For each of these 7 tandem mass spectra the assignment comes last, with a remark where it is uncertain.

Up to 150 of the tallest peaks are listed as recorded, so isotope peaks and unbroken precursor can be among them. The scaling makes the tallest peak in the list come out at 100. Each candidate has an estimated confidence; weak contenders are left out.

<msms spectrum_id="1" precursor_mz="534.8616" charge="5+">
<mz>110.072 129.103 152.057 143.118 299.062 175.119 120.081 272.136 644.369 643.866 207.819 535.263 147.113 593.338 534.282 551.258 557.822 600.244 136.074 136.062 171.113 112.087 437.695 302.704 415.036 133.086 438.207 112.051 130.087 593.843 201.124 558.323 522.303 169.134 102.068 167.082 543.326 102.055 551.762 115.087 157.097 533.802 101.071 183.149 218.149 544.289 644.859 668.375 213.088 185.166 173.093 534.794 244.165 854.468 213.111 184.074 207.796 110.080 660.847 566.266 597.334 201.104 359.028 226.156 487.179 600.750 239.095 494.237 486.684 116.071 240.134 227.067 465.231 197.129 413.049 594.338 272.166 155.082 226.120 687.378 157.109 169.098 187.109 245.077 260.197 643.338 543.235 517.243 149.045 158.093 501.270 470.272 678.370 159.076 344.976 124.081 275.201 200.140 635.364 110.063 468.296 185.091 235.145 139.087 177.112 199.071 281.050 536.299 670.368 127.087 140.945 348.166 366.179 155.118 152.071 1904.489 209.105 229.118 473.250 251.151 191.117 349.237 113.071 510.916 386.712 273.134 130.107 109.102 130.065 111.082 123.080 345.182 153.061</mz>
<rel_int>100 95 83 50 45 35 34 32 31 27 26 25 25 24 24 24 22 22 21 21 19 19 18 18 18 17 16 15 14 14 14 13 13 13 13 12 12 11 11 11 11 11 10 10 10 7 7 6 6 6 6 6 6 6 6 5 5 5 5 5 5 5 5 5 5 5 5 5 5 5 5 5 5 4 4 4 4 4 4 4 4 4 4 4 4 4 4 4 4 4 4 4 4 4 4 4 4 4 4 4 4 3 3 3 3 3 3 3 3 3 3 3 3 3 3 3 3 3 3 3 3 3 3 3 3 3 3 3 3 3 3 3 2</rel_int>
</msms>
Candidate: unknown

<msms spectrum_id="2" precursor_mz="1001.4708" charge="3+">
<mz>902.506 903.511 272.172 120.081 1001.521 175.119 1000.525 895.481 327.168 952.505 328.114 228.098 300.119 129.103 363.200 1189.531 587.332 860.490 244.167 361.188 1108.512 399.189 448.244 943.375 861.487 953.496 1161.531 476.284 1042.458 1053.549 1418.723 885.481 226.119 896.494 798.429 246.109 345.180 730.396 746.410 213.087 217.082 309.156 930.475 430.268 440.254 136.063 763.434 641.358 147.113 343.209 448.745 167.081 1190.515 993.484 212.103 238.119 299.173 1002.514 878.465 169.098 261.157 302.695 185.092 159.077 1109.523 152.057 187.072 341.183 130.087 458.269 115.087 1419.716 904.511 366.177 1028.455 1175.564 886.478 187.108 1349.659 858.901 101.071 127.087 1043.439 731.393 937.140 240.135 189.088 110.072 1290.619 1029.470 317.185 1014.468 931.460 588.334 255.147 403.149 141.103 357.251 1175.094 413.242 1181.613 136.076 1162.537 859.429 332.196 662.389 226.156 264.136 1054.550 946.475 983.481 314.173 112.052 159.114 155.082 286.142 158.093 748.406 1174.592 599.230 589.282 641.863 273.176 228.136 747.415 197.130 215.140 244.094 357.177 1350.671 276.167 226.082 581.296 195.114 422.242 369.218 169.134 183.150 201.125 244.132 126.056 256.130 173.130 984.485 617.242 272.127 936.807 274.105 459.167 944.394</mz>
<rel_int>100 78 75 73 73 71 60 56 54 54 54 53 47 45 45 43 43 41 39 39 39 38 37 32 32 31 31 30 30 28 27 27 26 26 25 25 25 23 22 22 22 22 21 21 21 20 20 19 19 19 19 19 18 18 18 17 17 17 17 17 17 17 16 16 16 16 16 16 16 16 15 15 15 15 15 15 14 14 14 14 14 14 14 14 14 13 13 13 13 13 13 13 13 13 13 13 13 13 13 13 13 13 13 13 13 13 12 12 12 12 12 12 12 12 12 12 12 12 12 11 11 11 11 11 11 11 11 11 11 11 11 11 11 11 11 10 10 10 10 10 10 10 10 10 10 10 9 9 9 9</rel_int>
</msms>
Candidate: unknown

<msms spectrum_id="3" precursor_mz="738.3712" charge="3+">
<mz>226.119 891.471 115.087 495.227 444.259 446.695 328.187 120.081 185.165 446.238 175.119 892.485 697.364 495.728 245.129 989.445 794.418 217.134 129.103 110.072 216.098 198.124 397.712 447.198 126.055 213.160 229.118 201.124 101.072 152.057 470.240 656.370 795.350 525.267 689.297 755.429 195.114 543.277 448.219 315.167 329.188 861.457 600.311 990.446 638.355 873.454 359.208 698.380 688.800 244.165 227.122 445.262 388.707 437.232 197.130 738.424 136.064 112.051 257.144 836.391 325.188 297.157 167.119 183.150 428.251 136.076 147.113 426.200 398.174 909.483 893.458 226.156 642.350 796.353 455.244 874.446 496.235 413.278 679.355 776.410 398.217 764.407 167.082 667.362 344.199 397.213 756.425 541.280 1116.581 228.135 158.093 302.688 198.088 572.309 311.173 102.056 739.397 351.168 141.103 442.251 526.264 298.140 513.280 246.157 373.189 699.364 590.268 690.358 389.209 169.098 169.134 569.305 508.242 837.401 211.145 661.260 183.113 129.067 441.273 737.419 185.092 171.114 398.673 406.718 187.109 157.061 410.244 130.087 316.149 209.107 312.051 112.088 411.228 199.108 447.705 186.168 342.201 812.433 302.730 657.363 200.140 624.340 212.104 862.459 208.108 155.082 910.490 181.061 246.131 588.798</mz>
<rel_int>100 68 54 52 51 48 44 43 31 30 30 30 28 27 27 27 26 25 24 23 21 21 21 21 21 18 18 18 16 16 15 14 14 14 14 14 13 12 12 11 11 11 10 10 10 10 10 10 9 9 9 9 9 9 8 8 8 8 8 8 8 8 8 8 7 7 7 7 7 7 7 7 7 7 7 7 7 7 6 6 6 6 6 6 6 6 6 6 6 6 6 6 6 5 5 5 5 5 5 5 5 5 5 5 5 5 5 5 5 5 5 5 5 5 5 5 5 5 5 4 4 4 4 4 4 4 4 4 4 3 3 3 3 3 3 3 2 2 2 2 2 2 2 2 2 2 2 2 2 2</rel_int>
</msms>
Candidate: VLDLSQVPFPQPPPSS[Phospho]PTAR
Match confidence: 95%
Lower-ranked matches: none
Explained intensity: 68%
Matched peaks:
| m/z | ion |
|---|---|
| 101.072 | Imm-Q |
| 112.088 | Imm-R-NH3 |
| 120.081 | Imm-F |
| 158.093 | y1-NH3 |
| 167.082 | int. PS-H2O |
| 167.119 | int. PP-CO |
| 169.134 | int. VP-CO |
| 171.114 | int. PT-CO |
| 175.119 | y1 |
| 183.113 | int. LS-H2O |
| 185.092 | int. PS |
| 185.165 | a2 |
| 186.168 | a2 isotope |
| 195.114 | int. PP |
| 197.130 | int. VP |
| 198.088 | int. SQ-H2O |
| 198.124 | int. PQ-CO |
| 199.108 | int. PT |
| 200.140 | int. QV-CO |
| 201.124 | int. LS |
| 213.160 | b2 |
| 216.098 | int. SQ |
| 217.134 | int. PF-CO |
| 226.119 | int. PQ |
| 227.122 | int. PQ isotope |
| 228.135 | int. QV |
| 229.118 | int. LD |
| 245.129 | int. PF |
| 246.131 | int. PF isotope |
| 246.157 | y2 |
| 257.144 | y5-H3PO4++ |
| 297.157 | int. SQV-H2O |
| 298.140 | int. DLS-H2O |
| 311.173 | int. LSQ-H2O |
| 315.167 | int. SQV |
| 316.149 | int. DLS |
| 325.188 | int. QVP |
| 328.187 | b3 |
| 329.188 | int. LSQ |
| 342.201 | int. LDL |
| 344.199 | int. VPF |
| 373.189 | int. FPQ |
| 397.712 | y8-H3PO4++ |
| 398.174 | y7++ |
| 398.217 | y8-H3PO4++ isotope |
| 398.673 | y7++ isotope |
| 413.278 | a4 |
| 428.251 | int. LSQV |
| 441.273 | b4 |
| 444.259 | y4 |
| 445.262 | y4 isotope |
| 446.238 | y9-H3PO4++ |
| 446.695 | y8++ |
| 447.198 | y8++ isotope |
| 447.705 | y8++ 2nd isotope |
| 470.240 | int. PFPQ |
| 495.227 | y9++ |
| 495.728 | y9++ isotope |
| 496.235 | y9++ 2nd isotope |
| 513.280 | y5-H3PO4 |
| 600.311 | y6-H3PO4 |
| 638.355 | b6-H2O |
| 656.370 | b6 |
| 657.363 | b6 isotope |
| 697.364 | y7-H3PO4 |
| 755.429 | b7 |
| 756.425 | b7 isotope |
| 794.418 | y8-H3PO4 |
| 795.350 | y7 |
| 796.353 | y7 isotope |
| 891.471 | y9-H3PO4 |
| 892.485 | y9-H3PO4 isotope |
| 989.445 | y9 |
| 990.446 | y9 isotope |
| 1116.581 | y11-H3PO4 |

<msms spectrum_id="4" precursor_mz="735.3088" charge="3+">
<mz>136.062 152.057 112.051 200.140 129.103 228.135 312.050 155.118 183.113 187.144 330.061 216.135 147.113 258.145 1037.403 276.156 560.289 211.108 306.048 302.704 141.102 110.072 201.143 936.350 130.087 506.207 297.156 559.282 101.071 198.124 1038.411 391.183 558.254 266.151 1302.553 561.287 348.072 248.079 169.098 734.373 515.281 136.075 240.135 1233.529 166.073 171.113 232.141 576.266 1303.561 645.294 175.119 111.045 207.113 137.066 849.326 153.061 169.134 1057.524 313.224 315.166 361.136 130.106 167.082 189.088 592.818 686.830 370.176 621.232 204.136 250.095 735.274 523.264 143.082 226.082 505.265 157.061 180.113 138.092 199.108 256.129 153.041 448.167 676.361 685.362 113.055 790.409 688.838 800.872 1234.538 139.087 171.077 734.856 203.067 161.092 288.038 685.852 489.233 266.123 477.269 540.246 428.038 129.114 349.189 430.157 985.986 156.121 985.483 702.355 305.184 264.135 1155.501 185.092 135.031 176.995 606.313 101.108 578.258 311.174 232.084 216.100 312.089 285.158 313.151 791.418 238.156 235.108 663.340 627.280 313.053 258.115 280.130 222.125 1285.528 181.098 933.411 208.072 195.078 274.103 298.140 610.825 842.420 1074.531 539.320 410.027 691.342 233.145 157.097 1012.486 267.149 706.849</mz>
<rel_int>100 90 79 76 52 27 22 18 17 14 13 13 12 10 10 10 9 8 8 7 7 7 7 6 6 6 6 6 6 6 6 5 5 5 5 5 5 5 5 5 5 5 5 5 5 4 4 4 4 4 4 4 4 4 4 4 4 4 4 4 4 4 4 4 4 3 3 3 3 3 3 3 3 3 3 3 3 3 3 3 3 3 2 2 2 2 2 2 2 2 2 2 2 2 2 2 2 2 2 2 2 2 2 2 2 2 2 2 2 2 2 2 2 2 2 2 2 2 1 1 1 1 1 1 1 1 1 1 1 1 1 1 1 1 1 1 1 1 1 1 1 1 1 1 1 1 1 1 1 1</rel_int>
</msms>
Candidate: no confident match

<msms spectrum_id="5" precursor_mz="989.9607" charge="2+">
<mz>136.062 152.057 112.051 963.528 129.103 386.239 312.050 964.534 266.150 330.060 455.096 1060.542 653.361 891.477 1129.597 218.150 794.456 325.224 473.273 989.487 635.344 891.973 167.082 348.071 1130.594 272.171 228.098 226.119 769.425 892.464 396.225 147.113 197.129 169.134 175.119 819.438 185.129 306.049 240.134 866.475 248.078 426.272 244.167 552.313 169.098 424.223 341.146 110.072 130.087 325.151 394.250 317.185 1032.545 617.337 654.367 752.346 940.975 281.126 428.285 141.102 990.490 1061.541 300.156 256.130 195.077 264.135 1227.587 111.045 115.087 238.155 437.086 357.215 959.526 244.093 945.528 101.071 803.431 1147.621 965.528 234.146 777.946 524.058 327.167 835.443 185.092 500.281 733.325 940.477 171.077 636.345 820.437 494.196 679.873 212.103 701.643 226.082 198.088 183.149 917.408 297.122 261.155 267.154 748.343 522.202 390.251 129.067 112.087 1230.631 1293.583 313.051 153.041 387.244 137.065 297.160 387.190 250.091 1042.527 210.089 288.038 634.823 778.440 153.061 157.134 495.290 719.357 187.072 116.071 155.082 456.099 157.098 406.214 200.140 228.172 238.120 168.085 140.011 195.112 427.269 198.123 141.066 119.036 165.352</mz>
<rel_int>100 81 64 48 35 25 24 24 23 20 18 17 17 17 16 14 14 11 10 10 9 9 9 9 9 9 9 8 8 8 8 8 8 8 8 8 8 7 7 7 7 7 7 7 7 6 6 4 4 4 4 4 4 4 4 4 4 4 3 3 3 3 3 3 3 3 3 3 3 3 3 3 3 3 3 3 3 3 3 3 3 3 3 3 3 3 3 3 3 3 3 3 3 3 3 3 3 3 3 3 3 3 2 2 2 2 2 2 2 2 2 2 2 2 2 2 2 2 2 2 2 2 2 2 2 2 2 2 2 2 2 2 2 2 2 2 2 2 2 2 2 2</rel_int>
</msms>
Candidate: no confident match

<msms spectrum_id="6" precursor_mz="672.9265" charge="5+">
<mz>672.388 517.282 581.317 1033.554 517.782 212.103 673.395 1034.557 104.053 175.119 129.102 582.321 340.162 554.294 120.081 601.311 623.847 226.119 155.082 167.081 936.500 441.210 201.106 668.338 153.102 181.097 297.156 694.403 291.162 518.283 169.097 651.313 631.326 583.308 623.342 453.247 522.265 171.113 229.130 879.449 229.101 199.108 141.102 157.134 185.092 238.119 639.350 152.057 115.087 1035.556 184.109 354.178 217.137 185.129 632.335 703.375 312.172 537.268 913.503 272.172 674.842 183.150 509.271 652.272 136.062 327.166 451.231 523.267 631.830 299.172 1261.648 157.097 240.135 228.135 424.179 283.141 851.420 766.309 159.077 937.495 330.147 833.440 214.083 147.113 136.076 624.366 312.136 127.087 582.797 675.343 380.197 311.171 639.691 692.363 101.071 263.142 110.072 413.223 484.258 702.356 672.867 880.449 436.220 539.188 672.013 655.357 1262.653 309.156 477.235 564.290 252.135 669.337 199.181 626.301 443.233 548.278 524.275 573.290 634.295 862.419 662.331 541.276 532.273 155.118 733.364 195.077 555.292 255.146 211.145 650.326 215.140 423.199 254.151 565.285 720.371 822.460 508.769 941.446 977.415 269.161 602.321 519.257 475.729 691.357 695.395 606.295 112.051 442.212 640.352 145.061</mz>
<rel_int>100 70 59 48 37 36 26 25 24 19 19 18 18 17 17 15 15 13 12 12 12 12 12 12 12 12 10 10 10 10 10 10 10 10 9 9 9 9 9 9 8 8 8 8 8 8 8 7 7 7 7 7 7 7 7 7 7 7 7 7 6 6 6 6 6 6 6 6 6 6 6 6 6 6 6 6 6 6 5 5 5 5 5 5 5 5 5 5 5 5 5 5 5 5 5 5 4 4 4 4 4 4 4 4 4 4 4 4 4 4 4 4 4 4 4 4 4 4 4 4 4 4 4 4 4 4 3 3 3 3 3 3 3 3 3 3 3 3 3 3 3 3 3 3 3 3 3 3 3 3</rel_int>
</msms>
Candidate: unidentified

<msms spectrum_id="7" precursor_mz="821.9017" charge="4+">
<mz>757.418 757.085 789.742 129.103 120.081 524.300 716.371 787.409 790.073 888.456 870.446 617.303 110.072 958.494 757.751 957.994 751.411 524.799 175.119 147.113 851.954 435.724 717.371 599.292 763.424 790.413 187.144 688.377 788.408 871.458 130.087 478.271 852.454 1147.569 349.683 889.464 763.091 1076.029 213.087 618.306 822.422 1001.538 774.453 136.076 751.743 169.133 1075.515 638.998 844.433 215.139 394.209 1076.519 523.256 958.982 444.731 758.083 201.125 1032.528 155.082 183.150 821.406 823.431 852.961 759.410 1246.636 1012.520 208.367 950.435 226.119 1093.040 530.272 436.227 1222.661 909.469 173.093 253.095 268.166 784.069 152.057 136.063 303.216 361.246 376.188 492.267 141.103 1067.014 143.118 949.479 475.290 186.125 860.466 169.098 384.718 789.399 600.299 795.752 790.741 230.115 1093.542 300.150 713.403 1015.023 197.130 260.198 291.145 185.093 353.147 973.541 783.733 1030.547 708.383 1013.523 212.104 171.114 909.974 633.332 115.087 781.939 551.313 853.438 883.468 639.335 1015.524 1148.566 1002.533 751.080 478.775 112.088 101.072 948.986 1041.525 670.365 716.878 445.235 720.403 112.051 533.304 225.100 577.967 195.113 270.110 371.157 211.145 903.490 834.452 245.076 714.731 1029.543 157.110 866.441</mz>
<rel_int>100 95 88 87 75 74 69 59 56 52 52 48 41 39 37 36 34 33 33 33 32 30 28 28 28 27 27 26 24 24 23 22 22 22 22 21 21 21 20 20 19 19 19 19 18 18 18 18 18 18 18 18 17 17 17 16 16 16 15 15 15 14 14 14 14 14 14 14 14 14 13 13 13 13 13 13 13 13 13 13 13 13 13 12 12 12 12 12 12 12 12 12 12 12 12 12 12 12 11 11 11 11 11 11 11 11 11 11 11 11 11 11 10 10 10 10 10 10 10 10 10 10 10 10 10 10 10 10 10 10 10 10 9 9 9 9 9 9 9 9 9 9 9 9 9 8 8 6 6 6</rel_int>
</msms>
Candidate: no peptide assigned

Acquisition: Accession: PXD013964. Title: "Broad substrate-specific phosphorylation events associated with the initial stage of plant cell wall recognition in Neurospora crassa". This one is from Neurospora crassa. MS/MS acquired on Q Exactive.